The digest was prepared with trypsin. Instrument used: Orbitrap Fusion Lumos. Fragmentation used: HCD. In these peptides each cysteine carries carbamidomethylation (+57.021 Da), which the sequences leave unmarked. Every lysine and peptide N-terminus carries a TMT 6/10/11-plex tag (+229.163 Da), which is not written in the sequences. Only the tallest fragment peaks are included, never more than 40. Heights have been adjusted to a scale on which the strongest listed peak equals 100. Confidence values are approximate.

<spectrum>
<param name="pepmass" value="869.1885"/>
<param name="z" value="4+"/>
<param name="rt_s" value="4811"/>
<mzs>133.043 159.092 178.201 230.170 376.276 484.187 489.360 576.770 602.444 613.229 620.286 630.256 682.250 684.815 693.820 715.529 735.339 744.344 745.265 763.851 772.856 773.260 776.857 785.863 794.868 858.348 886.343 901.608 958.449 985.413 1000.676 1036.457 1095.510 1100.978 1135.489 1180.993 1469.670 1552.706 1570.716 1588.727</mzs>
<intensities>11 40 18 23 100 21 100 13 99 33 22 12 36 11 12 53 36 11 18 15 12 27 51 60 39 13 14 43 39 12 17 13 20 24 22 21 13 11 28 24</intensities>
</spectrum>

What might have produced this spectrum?
DYWTYHGSFTTPPCEECIVWLLLK
Match confidence: 0.99
Alternative assignments: none

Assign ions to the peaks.
* 133.04 = imm C(cam)
* 159.09 = imm W
* 230.17 = tag ion
* 376.28 = y1
* 484.19 = int PPCE
* 489.36 = y2
* 576.77 = b7^2
* 602.44 = y3
* 613.23 = int PPCEE
* 620.29 = b8^2
* 684.82 = b9-H2O^2
* 693.82 = b9^2
* 715.53 = y4
* 735.34 = b10-H2O^2
* 744.34 = b10^2
* 773.26 = int PPCEEC
* 785.86 = b11-H2O^2
* 794.87 = b11^2
* 901.61 = y5
* 958.45 = b5
* 1000.68 = y6
* 1036.46 = b15^2
* 1095.51 = b6
* 1100.98 = b16^2
* 1180.99 = b17^2
* 1469.67 = b10-H2O
* 1570.72 = b11-H2O
* 1588.73 = b11

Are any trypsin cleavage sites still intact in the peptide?
Zero.

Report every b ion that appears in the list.
b5, b6, b7, b8, b9, b10, b11, b15, b16 and b17.

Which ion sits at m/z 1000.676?
At m/z 1000.676: y6, corresponding to the last 6 residues (VWLLLK), charge 1+.